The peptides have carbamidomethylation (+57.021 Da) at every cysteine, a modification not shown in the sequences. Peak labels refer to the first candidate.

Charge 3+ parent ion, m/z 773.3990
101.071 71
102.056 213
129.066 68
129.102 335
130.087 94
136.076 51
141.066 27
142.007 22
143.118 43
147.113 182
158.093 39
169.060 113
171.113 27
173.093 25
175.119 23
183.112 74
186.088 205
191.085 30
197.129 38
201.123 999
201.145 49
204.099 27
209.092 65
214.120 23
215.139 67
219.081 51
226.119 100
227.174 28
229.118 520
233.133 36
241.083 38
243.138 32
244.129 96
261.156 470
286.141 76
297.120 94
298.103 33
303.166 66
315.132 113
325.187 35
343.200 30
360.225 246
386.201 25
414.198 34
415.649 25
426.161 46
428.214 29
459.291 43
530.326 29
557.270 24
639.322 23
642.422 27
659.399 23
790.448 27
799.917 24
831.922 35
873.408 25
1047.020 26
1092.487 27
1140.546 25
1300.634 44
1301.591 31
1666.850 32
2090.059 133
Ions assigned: 201.123: a2; 229.118: b2; 261.156: y2; 129.102: y1-18; 360.225: y3; 102.056: immonium E; 186.088: internal GQ; 147.113: y1; 2090.059: y18; 315.132: internal EGQ; 244.129: y2-17; 130.087: y1-17; 297.120: internal EGQ-18; 286.141: b3; 101.071: immonium Q; 219.081: internal M[Oxidation]A; 143.118: internal AV-28; 459.291: y4; 158.093: internal GQ-28; 831.922: y14^2+; 414.198: b4; 343.200: y3-17; 191.085: internal M[Oxidation]A-28; 530.326: y5; 428.214: internal GQEL; 227.174: internal LL; 171.113: internal AV; 790.448: y7; 386.201: a4; 214.120: internal VN
First choice: VEGQELLVMREEDIM[Oxidation]AVVNK (prob. 95%)
Modified residues: oxidation on M15
Formula: C98H168N26O34S2
Monoisotopic mass: 2317.1658 Da
Bond coverage: 10 of 19
From protein: Co-chaperonin GroES (groES, Q0KDR8)
Residues: 77-96
Precursor neutral mass: 2317.175 Da
Order not fixed by the main ion series: V1-E2, E5-L6, L7-D13, I14-M15

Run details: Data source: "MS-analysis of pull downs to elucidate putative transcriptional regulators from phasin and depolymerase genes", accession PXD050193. Sample source (organism): Cupriavidus necator H16. Sample details: strain: Re2058/pCB113 (derived from H16); material: promoter pull-down eluate from crude protein extract; medium: mineral salts medium with canola oil and urea; treatment: promoter DNA pull-down. Cleavage enzyme: trypsin. Data were collected on Q Exactive HF. Multiply charged fragments may be listed at their singly charged m/z, since the data were charge-deconvoluted.